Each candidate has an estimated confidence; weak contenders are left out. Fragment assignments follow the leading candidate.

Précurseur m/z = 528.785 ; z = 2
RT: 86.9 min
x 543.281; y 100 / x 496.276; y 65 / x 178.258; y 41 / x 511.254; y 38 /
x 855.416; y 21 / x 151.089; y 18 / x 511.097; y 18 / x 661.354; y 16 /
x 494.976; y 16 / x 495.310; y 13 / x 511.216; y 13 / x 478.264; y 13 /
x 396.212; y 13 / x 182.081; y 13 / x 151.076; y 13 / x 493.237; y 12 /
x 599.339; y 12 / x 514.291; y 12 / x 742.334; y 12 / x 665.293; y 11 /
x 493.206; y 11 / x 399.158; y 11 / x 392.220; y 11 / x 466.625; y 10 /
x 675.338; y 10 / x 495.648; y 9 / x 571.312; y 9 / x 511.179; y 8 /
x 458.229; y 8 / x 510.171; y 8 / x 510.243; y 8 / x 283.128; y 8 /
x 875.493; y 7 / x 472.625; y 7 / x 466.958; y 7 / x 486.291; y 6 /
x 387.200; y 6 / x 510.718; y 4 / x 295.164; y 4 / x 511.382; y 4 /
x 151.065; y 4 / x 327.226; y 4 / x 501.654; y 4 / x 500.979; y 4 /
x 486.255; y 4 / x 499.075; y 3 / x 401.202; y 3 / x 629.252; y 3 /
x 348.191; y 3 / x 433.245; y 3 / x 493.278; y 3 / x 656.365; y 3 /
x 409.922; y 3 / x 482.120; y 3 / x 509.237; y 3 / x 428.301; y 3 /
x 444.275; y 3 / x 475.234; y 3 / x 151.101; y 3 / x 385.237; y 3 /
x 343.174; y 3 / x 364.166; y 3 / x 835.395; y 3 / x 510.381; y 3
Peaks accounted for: 182.08 [y1] | 283.13 [y2] | 396.21 [y3] | 401.20 [b4] | 486.29 [a5] | 496.28 [b5-H2O] | 514.29 [b5] | 543.28 [y4] | 656.37 [y5] | 661.35 [b6] | 875.49 [b8]
Best match: GTIEIFLTY (secure)
Cleavages seen: 5 of 8; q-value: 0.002; From protein: Solute carrier family 12 member 7 (SLC12A7, Q9Y666); Location: 219-227; Species: Homo sapiens; Precursor neutral mass: 1055.555 Da

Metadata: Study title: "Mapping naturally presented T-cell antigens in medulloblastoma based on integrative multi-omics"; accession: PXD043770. The sample was taken from Homo sapiens. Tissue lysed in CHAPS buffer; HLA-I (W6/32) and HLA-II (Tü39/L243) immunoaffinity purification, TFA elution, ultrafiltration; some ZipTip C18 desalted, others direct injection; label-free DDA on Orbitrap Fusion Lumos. Conditions of this sample: material: brain tumor tissue; clinical group: medulloblastoma; extract: HLA class I immunoprecipitation (W6/32). Measurement was carried out with no protease digestion. Spectra from Orbitrap Fusion Lumos, fragmentation method CID.